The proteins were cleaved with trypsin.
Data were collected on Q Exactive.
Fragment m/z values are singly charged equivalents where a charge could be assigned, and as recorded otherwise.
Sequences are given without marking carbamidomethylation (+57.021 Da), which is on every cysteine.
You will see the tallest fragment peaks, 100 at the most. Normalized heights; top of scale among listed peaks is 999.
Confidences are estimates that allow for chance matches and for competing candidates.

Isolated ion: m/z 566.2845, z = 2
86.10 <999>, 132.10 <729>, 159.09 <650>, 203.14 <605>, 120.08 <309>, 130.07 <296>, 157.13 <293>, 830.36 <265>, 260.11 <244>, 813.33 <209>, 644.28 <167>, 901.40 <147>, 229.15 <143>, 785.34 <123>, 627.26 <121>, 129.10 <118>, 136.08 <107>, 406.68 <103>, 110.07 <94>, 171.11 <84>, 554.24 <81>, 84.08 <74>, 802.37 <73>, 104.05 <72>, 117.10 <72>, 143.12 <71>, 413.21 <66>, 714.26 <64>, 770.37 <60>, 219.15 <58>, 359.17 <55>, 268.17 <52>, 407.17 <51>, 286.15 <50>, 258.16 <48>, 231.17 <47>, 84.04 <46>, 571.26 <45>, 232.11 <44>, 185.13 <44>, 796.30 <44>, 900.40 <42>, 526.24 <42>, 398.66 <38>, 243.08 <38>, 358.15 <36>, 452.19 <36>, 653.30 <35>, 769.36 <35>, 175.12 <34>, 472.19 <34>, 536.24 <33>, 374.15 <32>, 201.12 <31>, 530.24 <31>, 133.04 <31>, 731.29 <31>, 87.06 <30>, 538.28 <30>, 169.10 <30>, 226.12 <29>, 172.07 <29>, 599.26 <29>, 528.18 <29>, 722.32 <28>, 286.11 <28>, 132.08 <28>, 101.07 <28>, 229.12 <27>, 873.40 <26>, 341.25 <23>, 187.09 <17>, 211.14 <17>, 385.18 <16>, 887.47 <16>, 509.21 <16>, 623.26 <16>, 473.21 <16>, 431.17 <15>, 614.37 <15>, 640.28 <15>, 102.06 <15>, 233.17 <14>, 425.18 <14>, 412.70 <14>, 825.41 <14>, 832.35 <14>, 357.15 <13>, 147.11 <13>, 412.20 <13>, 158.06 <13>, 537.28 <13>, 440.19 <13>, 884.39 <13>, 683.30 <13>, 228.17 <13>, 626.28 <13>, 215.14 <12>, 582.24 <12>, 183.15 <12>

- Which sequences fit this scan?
  VCVNGNWVAI
Chance of being right: 99%
Alternative assignments: none close

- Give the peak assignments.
  86.10 -> imm. L/I | 87.06 -> imm. N | 132.10 -> y1 | 133.04 -> imm. C(cam) | 143.12 -> int VA-CO | 159.09 -> imm. W | 171.11 -> int VA | 172.07 -> int NG | 185.13 -> y2-H2O | 203.14 -> y2 | 232.11 -> a2 | 258.16 -> int WV-CO | 260.11 -> b2 | 286.11 -> int NGN | 286.15 -> int WV | 358.15 -> int GNW | 359.17 -> b3 | 374.15 -> int CVN | 385.18 -> int VNGN | 431.17 -> int CVNG | 472.19 -> int NGNW | 530.24 -> b5 | 626.28 -> b6-H2O | 627.26 -> b6-NH3 | 644.28 -> b6 | 802.37 -> a7 | 813.33 -> b7-NH3 | 830.36 -> b7